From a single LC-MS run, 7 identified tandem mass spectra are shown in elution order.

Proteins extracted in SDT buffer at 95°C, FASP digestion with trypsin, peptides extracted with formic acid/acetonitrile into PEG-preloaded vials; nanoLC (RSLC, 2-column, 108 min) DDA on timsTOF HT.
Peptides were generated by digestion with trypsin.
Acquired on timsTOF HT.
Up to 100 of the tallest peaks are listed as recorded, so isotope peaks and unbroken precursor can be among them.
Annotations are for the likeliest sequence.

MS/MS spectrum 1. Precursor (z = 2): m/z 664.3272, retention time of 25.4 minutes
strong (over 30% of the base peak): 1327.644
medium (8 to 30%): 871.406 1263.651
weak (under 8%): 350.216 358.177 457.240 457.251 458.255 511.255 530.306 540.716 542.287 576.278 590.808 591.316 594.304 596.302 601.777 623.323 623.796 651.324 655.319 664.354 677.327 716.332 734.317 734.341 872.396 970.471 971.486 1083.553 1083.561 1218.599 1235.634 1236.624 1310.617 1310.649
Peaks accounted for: [(576.278, "y5"), (677.327, "y6 +T"), (734.341, "y7 +G"), (871.406, "y8 +H"), (970.471, "y9 +V"), (1083.553, "y10 +L"), (542.287, "y10^2"), (590.808, "y11^2 +P"), (358.177, "b3 +M[Oxidation]PL"), (457.251, "b4 +V"), (594.304, "b5 +H"), (651.324, "b6 +G"), (716.332, "y7-H2O"), (530.306, "b5-CH4SO"), (655.319, "p-H2O^2"), (1327.644, "p"), (350.216, "int LVH"), (458.255, "b4 isotope")]
Call: M[Oxidation]PLVHGTSNEAR, high, 99%
Mods: oxidation on M1 | Calculated monoisotopic mass: 1326.6350 Da | Protein: Virion protein (A0A6M4B7U4) | Precursor neutral mass: 1326.640 Da

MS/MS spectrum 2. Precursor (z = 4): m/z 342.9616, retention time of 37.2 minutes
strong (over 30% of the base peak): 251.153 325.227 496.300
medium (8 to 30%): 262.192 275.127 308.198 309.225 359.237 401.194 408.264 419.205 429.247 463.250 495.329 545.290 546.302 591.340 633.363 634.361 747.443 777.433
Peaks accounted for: [(359.237, "y3 +LAR"), (496.300, "y4 +H"), (633.363, "y5 +H"), (325.227, "b3 +KPV"), (495.329, "b5 +LG"), (429.247, "y7-NH3^2"), (308.198, "b3-NH3"), (251.153, "int LH"), (275.127, "int HH")]
Call: KPVLGQLHHLAR, fairly high, 90%
Mods: none | Calculated monoisotopic mass: 1367.8150 Da | Precursor neutral mass: 1367.817 Da

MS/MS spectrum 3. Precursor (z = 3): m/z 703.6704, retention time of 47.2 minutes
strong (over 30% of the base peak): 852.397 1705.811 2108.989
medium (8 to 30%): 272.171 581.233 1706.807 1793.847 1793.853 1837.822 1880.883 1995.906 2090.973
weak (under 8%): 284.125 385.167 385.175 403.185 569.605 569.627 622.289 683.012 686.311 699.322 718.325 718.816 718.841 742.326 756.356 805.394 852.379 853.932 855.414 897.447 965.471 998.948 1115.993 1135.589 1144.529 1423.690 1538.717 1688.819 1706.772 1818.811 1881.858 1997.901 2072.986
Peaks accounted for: [(272.171, "y2 +PR"), (852.397, "y8"), (965.471, "y9 +L"), (1135.589, "y11 +GL"), (1423.690, "y14 +SNS"), (1538.717, "y15 +D"), (805.394, "y16^2 +A"), (1793.847, "y18 +SP"), (1880.883, "y19 +S"), (1995.906, "y20 +D"), (403.185, "b4"), (686.311, "b7 +PAD"), (1144.529, "b12"), (1837.822, "b19"), (1688.819, "y17-H2O"), (385.175, "b4-H2O"), (2108.989, "p"), (284.125, "int PAD"), (581.233, "int PSSGHD")]
Call: LDSSPADSNSGLLPSSGHDPR, high, 99%
Mods: none | Calculated monoisotopic mass: 2107.9770 Da | Precursor neutral mass: 2107.989 Da

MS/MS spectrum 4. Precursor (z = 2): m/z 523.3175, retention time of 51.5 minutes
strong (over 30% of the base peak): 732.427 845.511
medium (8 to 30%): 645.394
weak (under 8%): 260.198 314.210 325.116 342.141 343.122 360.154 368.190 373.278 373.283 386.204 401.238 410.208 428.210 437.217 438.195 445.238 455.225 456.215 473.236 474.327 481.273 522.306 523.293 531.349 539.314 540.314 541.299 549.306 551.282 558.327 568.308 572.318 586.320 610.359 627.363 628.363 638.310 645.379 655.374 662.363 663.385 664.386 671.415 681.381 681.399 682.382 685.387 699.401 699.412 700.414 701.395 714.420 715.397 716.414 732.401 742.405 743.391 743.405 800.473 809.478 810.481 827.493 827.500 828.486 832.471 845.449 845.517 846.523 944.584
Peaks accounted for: [(260.198, "y2 +IK"), (373.283, "y3 +I"), (474.327, "y4 +T"), (531.349, "y5 +G"), (645.394, "y6 +N"), (732.427, "y7 +S"), (845.511, "y8 +L"), (944.584, "y9 +V"), (314.210, "b3 +TVL"), (401.238, "b4 +S"), (714.420, "y7-H2O"), (715.397, "y7-NH3"), (827.500, "y8-H2O"), (828.486, "y8-NH3"), (360.154, "int SNGT"), (386.204, "int NGTI")]
Call: TVLSNGTIIK, high, 99%
Mods: none | Calculated monoisotopic mass: 1044.6179 Da | Protein: Uncharacterized protein (A0A6M4B9V7) | Precursor neutral mass: 1044.620 Da

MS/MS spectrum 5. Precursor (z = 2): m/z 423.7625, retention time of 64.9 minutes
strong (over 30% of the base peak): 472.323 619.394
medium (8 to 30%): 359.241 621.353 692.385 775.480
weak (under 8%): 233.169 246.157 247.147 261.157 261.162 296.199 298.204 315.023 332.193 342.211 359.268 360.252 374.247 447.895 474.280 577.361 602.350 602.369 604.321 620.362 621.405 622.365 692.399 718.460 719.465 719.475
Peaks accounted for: [(246.157, "y2 +AR"), (359.241, "y3 +L"), (472.323, "y4 +L"), (619.394, "y5 +F"), (718.460, "y6 +V"), (775.480, "y7 +G"), (342.211, "y3-NH3"), (602.369, "y5-NH3"), (261.162, "int FL"), (374.247, "int FLL")]
Call: AGVFLLAR, high, 99%
Mods: none | Calculated monoisotopic mass: 845.5123 Da | Precursor neutral mass: 845.510 Da

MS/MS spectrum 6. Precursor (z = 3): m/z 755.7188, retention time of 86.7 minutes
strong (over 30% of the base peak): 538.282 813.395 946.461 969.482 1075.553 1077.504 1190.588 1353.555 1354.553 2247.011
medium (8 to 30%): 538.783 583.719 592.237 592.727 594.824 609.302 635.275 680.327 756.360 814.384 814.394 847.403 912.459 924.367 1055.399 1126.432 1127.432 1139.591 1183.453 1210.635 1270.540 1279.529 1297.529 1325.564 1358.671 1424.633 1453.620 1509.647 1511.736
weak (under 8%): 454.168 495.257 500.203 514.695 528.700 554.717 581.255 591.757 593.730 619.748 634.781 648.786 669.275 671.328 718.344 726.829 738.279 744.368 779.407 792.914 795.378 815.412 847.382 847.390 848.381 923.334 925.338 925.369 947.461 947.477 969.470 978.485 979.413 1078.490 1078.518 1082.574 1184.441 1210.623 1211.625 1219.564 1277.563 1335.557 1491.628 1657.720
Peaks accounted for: [(680.327, "y5"), (779.407, "y6 +V"), (978.485, "y8 +AQ"), (1075.553, "y9 +P"), (538.282, "y9^2"), (594.824, "y10^2 +I"), (718.344, "b6"), (847.390, "b7 +E"), (946.461, "b8 +V"), (1077.504, "b9 +M"), (1190.588, "b10 +I"), (1358.671, "b12 +PA"), (671.328, "b12-NH3^2"), (538.783, "y9^2 isotope"), (947.461, "b8 isotope")]
Call: RDALDFEVMIPAQVVQYDR, high, 99%
Mods: none | Calculated monoisotopic mass: 2264.1260 Da | Protein: Baseplate (A0A6M4B767) | Precursor neutral mass: 2264.135 Da
Apparently also in the isolation window: DNGHQGEWMAGLGVGFNFGGSK (3+, m/z 755.67): y5 495.257, y6 609.302, b7 738.279, y9 912.459, y10 969.482, b9 1055.399, b10 1126.432, y12 1139.591, b11 1183.453, y13 1210.623, b13 1353.555, b15 1509.647

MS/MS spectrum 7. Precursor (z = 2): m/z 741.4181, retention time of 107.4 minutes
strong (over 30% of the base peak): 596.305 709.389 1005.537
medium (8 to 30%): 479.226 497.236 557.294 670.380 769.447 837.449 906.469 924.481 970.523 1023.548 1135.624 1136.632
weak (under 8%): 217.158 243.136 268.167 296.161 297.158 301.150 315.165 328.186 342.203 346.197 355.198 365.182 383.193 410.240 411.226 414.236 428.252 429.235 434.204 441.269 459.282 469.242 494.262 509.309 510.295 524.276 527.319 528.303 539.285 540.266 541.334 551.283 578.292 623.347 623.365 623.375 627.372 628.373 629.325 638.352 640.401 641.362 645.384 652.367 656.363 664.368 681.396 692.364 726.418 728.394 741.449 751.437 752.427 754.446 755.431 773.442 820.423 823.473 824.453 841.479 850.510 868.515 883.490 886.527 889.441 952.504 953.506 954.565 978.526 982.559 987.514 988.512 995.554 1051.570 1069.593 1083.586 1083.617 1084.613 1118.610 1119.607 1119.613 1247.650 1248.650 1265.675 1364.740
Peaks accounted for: [(217.158, "y2 +VV"), (346.197, "y3 +E"), (459.282, "y4 +L"), (645.384, "y6 +SV"), (773.442, "y7 +Q"), (886.527, "y8 +I"), (296.161, "b3 +[Gln->pyro-Glu]-QAI"), (383.193, "b4 +S"), (497.236, "b5 +N"), (596.305, "b6 +V"), (709.389, "b7 +I"), (837.449, "b8 +Q"), (924.481, "b9 +S"), (1023.548, "b10 +V"), (1265.675, "b12 +LE"), (1364.740, "b13 +V"), (328.186, "y3-H2O"), (441.269, "y4-H2O"), (627.372, "y6-H2O"), (755.431, "y7-H2O"), (868.515, "y8-H2O"), (365.182, "b4-H2O"), (479.226, "b5-H2O"), (578.292, "b6-H2O"), (692.364, "b7-NH3"), (820.423, "b8-NH3"), (906.469, "b9-H2O"), (1005.537, "b10-H2O"), (1119.607, "b11-NH3"), (1248.650, "b12-NH3"), (268.167, "a3"), (355.198, "a4"), (469.242, "a5"), (681.396, "a7"), (995.554, "a10"), (243.136, "int LE"), (297.158, "int ISN-H2O"), (301.150, "int SNV"), (315.165, "int ISN"), (342.203, "int VLE"), (414.236, "int ISNV"), (428.252, "int VIQS"), (429.235, "int SVLE"), (628.373, "y6-H2O isotope")]
Call: [Gln->pyro-Glu]-QAISNVIQSVLEVV, high, 99%
Mods: cyclisation to pyroglutamate on the N-terminus | Calculated monoisotopic mass: 1480.8137 Da | Protein: Uncharacterized protein (A0A6M4B9V7) | Precursor neutral mass: 1480.822 Da